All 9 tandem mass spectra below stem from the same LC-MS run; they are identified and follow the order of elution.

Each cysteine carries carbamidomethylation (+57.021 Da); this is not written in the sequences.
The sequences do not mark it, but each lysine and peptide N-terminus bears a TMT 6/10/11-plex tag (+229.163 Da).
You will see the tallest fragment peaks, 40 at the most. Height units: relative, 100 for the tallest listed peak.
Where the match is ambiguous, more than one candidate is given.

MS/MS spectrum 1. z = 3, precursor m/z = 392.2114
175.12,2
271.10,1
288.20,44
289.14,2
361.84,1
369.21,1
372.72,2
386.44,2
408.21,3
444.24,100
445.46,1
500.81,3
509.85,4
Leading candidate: RPCEDLR
ID confidence: very strong, 98%
Lower-ranked matches: nothing close
Mass error: -0.3 ppm; Matched intensity: 88%; Order not shown by the fragments: R1-D5
Matched peaks: 288.20 = y(2), 444.24 = b(5) 2+, 500.81 = b(6) 2+

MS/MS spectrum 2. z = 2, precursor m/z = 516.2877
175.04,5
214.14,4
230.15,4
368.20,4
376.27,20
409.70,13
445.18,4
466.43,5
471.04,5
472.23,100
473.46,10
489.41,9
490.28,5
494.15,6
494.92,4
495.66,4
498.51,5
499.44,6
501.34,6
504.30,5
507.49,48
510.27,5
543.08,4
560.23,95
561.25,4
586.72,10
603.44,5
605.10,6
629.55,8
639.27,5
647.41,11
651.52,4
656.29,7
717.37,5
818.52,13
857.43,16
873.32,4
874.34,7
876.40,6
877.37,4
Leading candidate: NESSPIR
ID confidence: strong, 85%
Lower-ranked matches: anything else, very weak, 15%
Mass error: -0.2 ppm; Matched intensity: 59%; Order not shown by the fragments: N1-S3, P5-I6
Matched peaks: 175.04 = y(1), 368.20 = y(3)-NH3, 445.18 = a(2), 472.23 = y(4), 507.49 = prec-H2O 2+, 560.23 = b(3), 561.25 = b(3) iso1, 647.41 = b(4), 857.43 = b(6)

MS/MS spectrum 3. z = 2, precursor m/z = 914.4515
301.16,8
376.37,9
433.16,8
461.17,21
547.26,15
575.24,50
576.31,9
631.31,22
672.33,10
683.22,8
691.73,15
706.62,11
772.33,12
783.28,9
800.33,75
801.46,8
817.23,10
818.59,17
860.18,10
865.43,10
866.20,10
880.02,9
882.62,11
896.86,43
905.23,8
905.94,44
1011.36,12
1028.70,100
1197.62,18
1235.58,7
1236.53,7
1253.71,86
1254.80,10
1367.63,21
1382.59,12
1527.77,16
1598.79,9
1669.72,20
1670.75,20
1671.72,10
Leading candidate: ACNPQPNGENAISAR
ID confidence: very strong, 99%
Lower-ranked matches: nothing close
Mass error: -0.6 ppm; Matched intensity: 66%; Order not shown by the fragments: P6-N7, G8-E9, N10-A11, I12-R15
Matched peaks: 301.16 = b(1), 433.16 = a(2), 461.17 = b(2), 547.26 = a(3), 575.24 = b(3), 576.31 = b(3) iso1, 631.31 = y(6), 672.33 = b(4), 772.33 = a(5), 783.28 = b(5)-NH3, 800.33 = b(5), 801.46 = b(5) iso1, 905.23 = prec-H2O 2+, 1011.36 = b(7), 1028.70 = y(10), 1197.62 = b(9), 1235.58 = y(12)-H2O, 1253.71 = y(12), 1254.80 = y(12) iso1, 1367.63 = y(13), 1382.59 = b(11), 1527.77 = y(14)

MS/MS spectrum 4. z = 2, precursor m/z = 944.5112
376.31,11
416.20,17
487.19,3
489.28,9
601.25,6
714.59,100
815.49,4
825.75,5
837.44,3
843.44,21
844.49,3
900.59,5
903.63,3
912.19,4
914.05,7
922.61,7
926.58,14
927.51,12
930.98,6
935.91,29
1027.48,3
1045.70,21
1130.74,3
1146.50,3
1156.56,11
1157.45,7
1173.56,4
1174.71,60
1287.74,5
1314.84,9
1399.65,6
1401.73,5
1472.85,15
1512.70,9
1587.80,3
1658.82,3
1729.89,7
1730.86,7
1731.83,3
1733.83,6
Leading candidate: ADANNQTTEPQLK
ID confidence: very strong, 99%
Lower-ranked matches: nothing close
Mass error: -1.3 ppm; Matched intensity: 71%; Order not shown by the fragments: T7-E9, P10-Q11
Matched peaks: 376.31 = y(1), 416.20 = b(2), 487.19 = b(3), 489.28 = y(2), 601.25 = b(4), 714.59 = y(4), 815.49 = a(6), 843.44 = y(5) or b(6), 926.58 = y(6)-H2O or b(7)-H2O, 1045.70 = y(7), 1146.50 = a(9), 1156.56 = b(9)-H2O, 1173.56 = y(8), 1174.71 = b(9), 1287.74 = y(9), 1399.65 = b(11), 1401.73 = y(10), 1472.85 = y(11), 1512.70 = b(12), 1587.80 = y(12)

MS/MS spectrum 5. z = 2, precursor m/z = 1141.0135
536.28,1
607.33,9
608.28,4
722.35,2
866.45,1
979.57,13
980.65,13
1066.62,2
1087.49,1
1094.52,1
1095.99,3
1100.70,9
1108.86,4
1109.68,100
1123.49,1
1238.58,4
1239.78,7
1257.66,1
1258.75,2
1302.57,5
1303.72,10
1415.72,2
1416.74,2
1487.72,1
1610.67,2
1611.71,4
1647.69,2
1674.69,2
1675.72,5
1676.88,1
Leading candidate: EM[+15.9949]ECAGTYDGSIDACK
ID confidence: strong, 90%
Lower-ranked matches: nothing close
Mass error: +0.5 ppm; Matched intensity: 18%; Order not shown by the fragments: E1-D9, G10-I12, C15-K16
Matched peaks: 536.28 = y(2), 607.33 = y(3) or a(3), 722.35 = y(4), 979.57 = y(7), 1239.78 = y(9)-H2O, 1302.57 = b(9), 1674.69 = b(13)

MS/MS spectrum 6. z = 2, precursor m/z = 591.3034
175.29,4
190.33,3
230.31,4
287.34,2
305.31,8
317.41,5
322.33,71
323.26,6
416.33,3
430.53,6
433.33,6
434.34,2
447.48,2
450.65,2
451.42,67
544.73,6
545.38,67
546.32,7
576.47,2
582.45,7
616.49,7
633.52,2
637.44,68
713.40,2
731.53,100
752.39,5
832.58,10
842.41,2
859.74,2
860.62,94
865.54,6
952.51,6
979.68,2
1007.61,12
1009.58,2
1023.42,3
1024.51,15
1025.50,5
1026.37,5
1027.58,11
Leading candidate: SLDADEFR
ID confidence: very strong, 99%
Lower-ranked matches: nothing close
Mass error: -0.4 ppm; Matched intensity: 86%; Order not shown by the fragments: none
Matched peaks: 175.29 = y(1), 305.31 = y(2)-NH3, 317.41 = b(1), 322.33 = y(2), 430.53 = b(2), 451.42 = y(3), 545.38 = b(3), 546.32 = b(3) iso1, 582.45 = prec-H2O 2+, 616.49 = b(4), 637.44 = y(5), 731.53 = b(5), 752.39 = y(6), 832.58 = a(6), 860.62 = b(6), 865.54 = y(7), 979.68 = a(7), 1007.61 = b(7)

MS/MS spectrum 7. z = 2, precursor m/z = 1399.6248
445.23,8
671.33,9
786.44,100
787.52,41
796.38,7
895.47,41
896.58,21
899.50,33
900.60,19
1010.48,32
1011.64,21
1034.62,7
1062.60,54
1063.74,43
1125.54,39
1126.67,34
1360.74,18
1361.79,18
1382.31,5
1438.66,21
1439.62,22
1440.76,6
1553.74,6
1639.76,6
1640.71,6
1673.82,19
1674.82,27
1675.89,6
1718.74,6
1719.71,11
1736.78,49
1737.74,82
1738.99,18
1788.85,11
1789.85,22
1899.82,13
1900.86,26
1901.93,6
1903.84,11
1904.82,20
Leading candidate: TNPEDIYPSNPTDDDVSSGSSSER
ID confidence: strong, 90%
Lower-ranked matches: nothing close
Mass error: -0.5 ppm; Matched intensity: 76%; Order not shown by the fragments: T1-N2, P3-D5, S9-N10, P11-D13, S17-R24
Matched peaks: 445.23 = b(2), 671.33 = b(4) or y(13) 2+, 786.44 = b(5), 787.52 = b(5) iso1, 796.38 = y(8), 895.47 = y(9), 896.58 = y(9) iso1, 899.50 = b(6), 900.60 = b(6) iso1, 1010.48 = y(10), 1011.64 = y(10) iso1, 1034.62 = a(7), 1062.60 = b(7), 1063.74 = b(7) iso1, 1125.54 = y(11), 1126.67 = y(11) iso1, 1360.74 = b(10), 1361.79 = b(10) iso1, 1438.66 = y(14), 1439.62 = b(11)-H2O, 1639.76 = y(16), 1640.71 = y(16) iso1, 1673.82 = b(13), 1718.74 = y(17)-H2O, 1719.71 = y(17)-NH3, 1736.78 = y(17), 1788.85 = b(14), 1899.82 = y(18), 1903.84 = b(15)

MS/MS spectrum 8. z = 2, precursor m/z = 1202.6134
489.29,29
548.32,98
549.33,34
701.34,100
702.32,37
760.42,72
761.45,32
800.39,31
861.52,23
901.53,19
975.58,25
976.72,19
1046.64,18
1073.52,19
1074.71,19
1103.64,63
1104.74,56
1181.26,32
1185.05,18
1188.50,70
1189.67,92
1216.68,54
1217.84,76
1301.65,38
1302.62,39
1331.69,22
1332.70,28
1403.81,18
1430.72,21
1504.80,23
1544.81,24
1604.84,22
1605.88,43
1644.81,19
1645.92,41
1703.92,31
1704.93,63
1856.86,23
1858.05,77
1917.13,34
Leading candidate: DGSPDVTTADIGANTPDATK
ID confidence: very strong, 99%
Lower-ranked matches: nothing close
Mass error: -2.0 ppm; Matched intensity: 58%; Order not shown by the fragments: D1-S3, P4-D5, T8-A9, P16-D17, A18-K20
Matched peaks: 489.29 = b(3), 548.32 = y(3), 549.33 = y(3) iso1, 701.34 = b(5), 702.32 = b(5) iso1, 760.42 = y(5), 761.45 = y(5) iso1, 800.39 = b(6), 861.52 = y(6), 901.53 = b(7), 975.58 = y(7), 976.72 = y(7) iso1, 1046.64 = y(8), 1073.52 = b(9), 1103.64 = y(9), 1188.50 = b(10), 1216.68 = y(10), 1301.65 = b(11), 1302.62 = b(11) iso1, 1331.69 = y(11), 1604.84 = y(14), 1644.81 = b(15), 1703.92 = y(15), 1856.86 = b(17)

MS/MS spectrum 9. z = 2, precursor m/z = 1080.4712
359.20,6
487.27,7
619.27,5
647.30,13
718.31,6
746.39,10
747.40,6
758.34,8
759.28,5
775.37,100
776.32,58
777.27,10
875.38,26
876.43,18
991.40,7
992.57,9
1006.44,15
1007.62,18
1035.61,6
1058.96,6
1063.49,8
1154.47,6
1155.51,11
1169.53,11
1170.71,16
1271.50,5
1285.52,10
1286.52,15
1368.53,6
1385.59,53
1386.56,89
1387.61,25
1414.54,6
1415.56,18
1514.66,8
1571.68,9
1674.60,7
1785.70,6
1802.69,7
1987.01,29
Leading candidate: EQCVEMYTDGQWNDR
ID confidence: very strong, 99%
Lower-ranked matches: nothing close
Mass error: +1.3 ppm; Matched intensity: 55%; Order not shown by the fragments: T8-D9, Q11-R15
Matched peaks: 359.20 = b(1), 487.27 = b(2), 619.27 = a(3), 647.30 = b(3), 718.31 = y(5), 746.39 = b(4), 758.34 = y(6)-NH3, 759.28 = y(6)-NH3 iso1, 775.37 = y(6), 776.32 = y(6) iso1, 875.38 = b(5), 876.43 = b(5) iso1, 991.40 = y(8), 1006.44 = b(6), 1154.47 = y(9), 1169.53 = b(7), 1285.52 = y(10), 1368.53 = b(9)-NH3, 1385.59 = b(9), 1414.54 = y(11)

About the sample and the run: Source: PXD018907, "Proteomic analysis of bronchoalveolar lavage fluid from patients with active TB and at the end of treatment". The sample was taken from Homo sapiens. Recorded for this sample: material: bronchoalveolar lavage fluid supernatant; mixed groups: active TB pretreatment and end of treatment in one TMT set; extract: albumin and IgG depleted, C18 StageTip fractionated peptides; fraction: fraction 2. The sample was digested using trypsin. Mass spectrometer: Orbitrap Fusion Lumos. Fragmentation method: CID. Low-resolution MS/MS; allow 0.5 m/z on fragment masses.